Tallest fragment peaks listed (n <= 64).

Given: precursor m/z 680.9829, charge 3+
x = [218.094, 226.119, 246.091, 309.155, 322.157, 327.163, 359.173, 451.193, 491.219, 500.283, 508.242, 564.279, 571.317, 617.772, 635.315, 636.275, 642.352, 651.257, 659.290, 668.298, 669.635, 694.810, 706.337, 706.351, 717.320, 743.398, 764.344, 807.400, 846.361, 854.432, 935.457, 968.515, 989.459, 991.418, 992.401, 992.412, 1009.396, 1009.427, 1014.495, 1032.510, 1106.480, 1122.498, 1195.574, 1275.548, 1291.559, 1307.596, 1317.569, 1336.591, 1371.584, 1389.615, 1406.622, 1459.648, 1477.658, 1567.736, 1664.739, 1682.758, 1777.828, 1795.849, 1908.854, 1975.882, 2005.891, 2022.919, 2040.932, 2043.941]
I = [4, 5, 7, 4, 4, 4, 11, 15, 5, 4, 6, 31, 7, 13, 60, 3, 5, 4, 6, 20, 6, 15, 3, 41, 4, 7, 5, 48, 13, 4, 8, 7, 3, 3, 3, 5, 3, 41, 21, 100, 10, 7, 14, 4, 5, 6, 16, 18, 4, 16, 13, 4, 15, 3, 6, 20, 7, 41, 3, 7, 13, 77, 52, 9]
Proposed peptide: NMIDKDEYPQTAAIEM[Oxidation]R
Certainty: near certain, 99%
Alternative assignments: none in contention
Modifications: oxidation on M16 | Theoretical neutral mass: 2039.9292 Da | Precursor mass error: -1.2 ppm | Explained intensity: 78% | Bonds covered: 13 of 16 | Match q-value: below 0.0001 | From protein: Glutamate decarboxylase (Amuc_0372, B2UN99) | Order not shown by the fragments: N1-M2, K5-D6, M16-R17
Interpreted peaks: {"a2": 218.094, "int. PQ": 226.119, "b2": 246.091, "y5-18^2": 309.155, "y2": 322.157, "int. PQT": 327.163, "b3": 359.173, "y3": 451.193, "y4-64": 500.283, "y9-17^2": 508.242, "y4": 564.279, "y5-64": 571.317, "b10^2": 617.772, "y5": 635.315, "y6-64": 642.352, "b11-18^2": 659.290, "b11^2": 668.298, "b12-18^2": 694.810, "y6": 706.351, "b6": 717.320, "y7-64": 743.398, "y7": 807.400, "b7": 846.361, "y8": 935.457, "y9-64": 968.515, "b8-18": 991.418, "b8-17": 992.401, "b8": 1009.427, "y9-18": 1014.495, "y9": 1032.510, "b9": 1106.480, "y10": 1195.574, "y11-17": 1307.596, "b11-18": 1317.569, "b12": 1406.622, "b13-18": 1459.648, "b13": 1477.658, "y13": 1567.736, "y14-18": 1664.739, "y14": 1682.758, "y15-18": 1777.828, "y15": 1795.849, "precursor": 2040.932}

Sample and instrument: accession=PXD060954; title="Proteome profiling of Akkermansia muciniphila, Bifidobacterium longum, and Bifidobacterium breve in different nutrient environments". The sample analysed here came from Akkermansia muciniphila ATCC BAA-835. The digesting enzyme was trypsin. Recorded on timsTOF Pro.